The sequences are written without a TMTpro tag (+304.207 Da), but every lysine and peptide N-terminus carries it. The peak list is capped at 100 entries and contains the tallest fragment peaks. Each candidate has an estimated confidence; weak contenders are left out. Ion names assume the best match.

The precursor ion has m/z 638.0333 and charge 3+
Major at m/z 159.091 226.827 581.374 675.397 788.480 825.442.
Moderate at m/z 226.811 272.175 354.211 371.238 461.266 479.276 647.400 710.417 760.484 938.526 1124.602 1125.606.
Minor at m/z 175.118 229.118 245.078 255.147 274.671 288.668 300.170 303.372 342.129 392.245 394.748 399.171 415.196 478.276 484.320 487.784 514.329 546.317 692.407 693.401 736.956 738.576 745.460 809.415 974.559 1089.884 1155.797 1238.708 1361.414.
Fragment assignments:
- b4, 675.397
- b5, 788.480
- y5, 581.374
- W immonium, 159.091
- y7, 825.442
- b2, 479.276
- y6, 710.417
- y8, 938.526
- a4, 647.400
- y3-NH3, 354.211
- y9 13C, 1125.606
- y9, 1124.602
- int(IW-CO), 272.175
- y3, 371.238
- a5, 760.484
- b2-H2O, 461.266
- b1, 392.245
- int(IW), 300.170
- y1, 175.118
- y6-H2O, 692.407
- y4, 484.320
- b6, 974.559
- int(WID), 415.196
- int(ID), 229.118
- int(DE), 245.078
- int(DEP), 342.129
Call: SSPVIWIDEPLPVR (99%)
Molecular formula: C83[13C]7H143N19[15N]2O24
Mass error: -0.5 ppm
Explained intensity: 83%
Source protein: tRNA 2-selenouridine synthase (selU, Q6MK43)
Observed mass: 1911.078 Da

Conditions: The sample was prepared from Bdellovibrio bacteriovorus HD100. The digest was prepared with trypsin. Instrument: Orbitrap Fusion Lumos.